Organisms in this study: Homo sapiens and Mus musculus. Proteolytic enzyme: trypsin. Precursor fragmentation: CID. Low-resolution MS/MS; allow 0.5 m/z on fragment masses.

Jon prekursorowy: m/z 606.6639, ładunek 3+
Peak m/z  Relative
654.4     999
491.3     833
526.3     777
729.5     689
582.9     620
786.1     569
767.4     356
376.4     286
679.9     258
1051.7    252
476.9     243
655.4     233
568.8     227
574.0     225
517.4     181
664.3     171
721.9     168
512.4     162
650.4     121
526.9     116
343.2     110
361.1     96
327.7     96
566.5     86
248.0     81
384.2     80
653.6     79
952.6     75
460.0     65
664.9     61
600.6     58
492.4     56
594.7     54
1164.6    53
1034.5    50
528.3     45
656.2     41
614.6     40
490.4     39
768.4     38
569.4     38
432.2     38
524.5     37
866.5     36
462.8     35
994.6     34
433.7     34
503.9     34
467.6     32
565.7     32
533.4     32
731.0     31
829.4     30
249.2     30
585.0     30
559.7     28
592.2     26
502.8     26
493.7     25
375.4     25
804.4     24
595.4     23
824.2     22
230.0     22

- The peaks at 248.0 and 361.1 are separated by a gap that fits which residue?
  A difference of 113.1 is observed; it matches leucine or isoleucine (L/I), residue mass 113.1.

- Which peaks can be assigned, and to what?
  376.4 y1
491.3 y2
654.4 y3
327.7 y3++
767.4 y4
384.2 y4++
866.5 y5
433.7 y5++
994.6 y7
566.5 y8++
679.9 y10++
729.5 y11++
786.1 y12++
829.4 y13++
248.0 b2
361.1 b3
952.6 b9
476.9 b9++
526.3 b10++
1164.6 b11
582.9 b11++
664.3 b12++
721.9 b13++
230.0 b2-H2O
343.2 b3-H2O
1034.5 b10-NH3
517.4 b10-H2O++
574.0 b11-H2O++
492.4 y2 iso1
655.4 y3 iso1
768.4 y4 iso1

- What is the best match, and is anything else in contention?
  C[Carbamidomethyl]SIVNIHGAVLYDK[TMT6plex] (99%)

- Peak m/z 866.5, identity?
  Ion: y5. m/z: 866.5. Corresponds to the last 5 residues (VLYDK), charge 1+.

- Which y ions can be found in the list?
  y1, y2, y3, y4, y5, y7, y8, y10, y11, y12 and y13.

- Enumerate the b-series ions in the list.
  b2, b3, b9, b10, b11, b12 and b13.

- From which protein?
  Interferon-stimulated gene 20 kDa protein (Isg20, Q9JL16, Mus musculus), residues 28 to 41.